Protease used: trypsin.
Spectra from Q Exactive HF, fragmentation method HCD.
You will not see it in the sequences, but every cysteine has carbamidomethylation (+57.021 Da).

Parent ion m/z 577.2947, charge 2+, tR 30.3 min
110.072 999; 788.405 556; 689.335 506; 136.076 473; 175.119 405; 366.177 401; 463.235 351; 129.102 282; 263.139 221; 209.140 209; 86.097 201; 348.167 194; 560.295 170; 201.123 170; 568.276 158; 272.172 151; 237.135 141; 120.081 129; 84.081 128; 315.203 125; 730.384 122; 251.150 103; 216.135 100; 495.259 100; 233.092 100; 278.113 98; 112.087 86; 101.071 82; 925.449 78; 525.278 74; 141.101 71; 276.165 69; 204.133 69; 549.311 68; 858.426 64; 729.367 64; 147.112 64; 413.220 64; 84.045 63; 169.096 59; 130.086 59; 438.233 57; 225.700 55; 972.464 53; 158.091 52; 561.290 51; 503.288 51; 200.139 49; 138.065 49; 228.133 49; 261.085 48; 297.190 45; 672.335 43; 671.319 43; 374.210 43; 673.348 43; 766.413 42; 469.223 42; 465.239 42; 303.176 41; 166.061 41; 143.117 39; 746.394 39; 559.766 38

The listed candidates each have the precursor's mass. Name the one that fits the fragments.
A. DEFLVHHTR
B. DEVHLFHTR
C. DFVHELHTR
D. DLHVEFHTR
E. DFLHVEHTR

D - DLHVEFHTR. Matched b and y ions by option: 3 for A, 4 for B, 3 for C, 10 for D and 3 for E.

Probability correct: 0.99
Identified fragments:
84.05 → Imm-E-H2O
86.10 → Imm-L/I
110.07 → Imm-H
112.09 → Imm-R-NH3
120.08 → Imm-F
158.09 → y1-NH3+
175.12 → y1+
201.12 → a2+
209.14 → int(HV-CO)
237.14 → int(HV)
251.15 → int(LH)
276.17 → y2+
348.17 → b3-H2O+
366.18 → b3+
413.22 → y3+
463.24 → y7++
465.24 → b4+
560.30 → y4+
568.28 → precursor-H2O++
671.32 → y5-H2O+
689.34 → y5+
788.41 → y6+
925.45 → y7+